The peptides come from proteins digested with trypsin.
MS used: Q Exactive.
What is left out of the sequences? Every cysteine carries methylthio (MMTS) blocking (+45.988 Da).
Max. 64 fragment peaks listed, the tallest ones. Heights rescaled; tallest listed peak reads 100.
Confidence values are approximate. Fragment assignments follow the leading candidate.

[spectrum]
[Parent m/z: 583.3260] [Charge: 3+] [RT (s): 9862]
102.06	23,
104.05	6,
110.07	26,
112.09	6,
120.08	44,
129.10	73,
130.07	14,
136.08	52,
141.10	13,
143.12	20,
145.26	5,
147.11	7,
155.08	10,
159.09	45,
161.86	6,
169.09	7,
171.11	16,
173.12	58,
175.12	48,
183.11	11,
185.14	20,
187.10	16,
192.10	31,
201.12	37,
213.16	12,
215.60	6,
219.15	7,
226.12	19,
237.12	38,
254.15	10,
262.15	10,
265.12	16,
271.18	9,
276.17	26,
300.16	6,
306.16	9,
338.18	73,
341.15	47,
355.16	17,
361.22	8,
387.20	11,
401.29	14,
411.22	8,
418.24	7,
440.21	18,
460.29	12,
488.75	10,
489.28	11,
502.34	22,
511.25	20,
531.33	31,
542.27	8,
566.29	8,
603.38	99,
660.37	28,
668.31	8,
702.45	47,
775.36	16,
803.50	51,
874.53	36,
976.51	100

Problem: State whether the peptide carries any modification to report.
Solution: No modifications to list.

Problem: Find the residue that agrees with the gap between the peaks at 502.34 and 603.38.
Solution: Between the peaks lies a gap of 101.04, matching threonine (T), for which the residue mass is 101.05.

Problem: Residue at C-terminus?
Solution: Arginine (R)

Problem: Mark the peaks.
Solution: 175.12 = y1 | 401.29 = y3 | 502.34 = y4 | 603.38 = y5 | 702.45 = y6 | 803.50 = y7 | 874.53 = y8 | 265.12 = b2 | 775.36 = b7 | 271.18 = y2-17 | 237.12 = a2 | 341.15 = internal PQD | 440.21 = internal PQDV | 511.25 = internal PQDVA | 112.09 = Imm-R-17 | 136.08 = Imm-Y

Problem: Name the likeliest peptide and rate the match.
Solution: YTPQDVAVATVTTLLR
Match confidence: 99%
Other candidates: none close

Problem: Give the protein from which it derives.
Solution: Fructose-bisphosphate aldolase B (ALDOB, P07341), residues 244 to 259.

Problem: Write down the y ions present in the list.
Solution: y1, y3, y4, y5, y6, y7 and y8.

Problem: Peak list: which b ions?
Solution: b2 and b7.

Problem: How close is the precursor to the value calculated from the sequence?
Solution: Error in ppm: +2.6 (calculated m/z 583.3245).